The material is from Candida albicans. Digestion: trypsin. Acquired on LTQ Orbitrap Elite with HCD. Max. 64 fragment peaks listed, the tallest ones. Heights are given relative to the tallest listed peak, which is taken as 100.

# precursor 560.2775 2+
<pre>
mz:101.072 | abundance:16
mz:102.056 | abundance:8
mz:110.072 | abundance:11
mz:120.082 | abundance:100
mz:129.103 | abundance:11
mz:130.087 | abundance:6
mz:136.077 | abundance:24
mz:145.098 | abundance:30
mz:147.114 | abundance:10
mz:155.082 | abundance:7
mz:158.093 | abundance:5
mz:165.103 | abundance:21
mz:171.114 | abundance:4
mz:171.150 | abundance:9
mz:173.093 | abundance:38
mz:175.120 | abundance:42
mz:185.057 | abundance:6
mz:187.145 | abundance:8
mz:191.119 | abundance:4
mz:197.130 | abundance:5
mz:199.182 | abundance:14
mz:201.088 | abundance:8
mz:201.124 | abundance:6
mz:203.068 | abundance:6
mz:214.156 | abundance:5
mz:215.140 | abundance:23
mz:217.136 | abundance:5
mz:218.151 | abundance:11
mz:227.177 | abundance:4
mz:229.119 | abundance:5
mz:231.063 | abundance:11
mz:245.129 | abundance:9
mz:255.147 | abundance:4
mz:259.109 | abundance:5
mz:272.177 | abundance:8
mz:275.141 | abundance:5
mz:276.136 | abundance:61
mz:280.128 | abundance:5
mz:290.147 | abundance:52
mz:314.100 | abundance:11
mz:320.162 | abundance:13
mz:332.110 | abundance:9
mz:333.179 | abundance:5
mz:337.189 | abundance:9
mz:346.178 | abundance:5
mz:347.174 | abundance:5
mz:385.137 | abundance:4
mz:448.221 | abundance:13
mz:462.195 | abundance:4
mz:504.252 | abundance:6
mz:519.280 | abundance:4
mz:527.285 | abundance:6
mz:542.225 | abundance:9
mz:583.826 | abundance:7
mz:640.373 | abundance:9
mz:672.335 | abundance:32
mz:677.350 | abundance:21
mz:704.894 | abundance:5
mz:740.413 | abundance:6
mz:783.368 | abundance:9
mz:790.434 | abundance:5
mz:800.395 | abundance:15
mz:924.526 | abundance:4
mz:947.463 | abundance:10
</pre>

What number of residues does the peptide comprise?
Length: 10 residues.

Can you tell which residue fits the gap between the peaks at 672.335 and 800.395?
Between the peaks lies a gap of 128.060, matching glutamine (Q), for which the residue mass is 128.059.

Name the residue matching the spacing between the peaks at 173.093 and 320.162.
With a residue mass of 147.068, phenylalanine (F) matches the gap of 147.069.

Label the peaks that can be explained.
175.120,y1 +R
290.147,y2 +D
462.195,y4 +GD
280.128,y5 2+ +P
672.335,y6 +I
800.395,y7 +Q
947.463,y8 +F
173.093,b2 +TA
320.162,b3 +F
448.221,b4 +Q
158.093,y1-NH3
542.225,y5-NH3
783.368,y7-NH3
155.082,b2-H2O
145.098,a2
203.068,internal-DD-CO
231.063,internal-DD
276.136,internal-FQ
347.174,internal-AFQ
385.137,internal-PGDD
101.072,Q immonium
120.082,F immonium

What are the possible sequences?
TAFQIPGDDR [0.99]

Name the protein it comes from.
Vacuolar transporter chaperone (VTC3, A0A1D8PSJ6), residues 359 to 368.

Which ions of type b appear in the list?
b2, b3 and b4.

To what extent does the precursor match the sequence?
The mass error is +4.3 ppm, as the calculated m/z is 560.2751.

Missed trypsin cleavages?
Zero missed sites.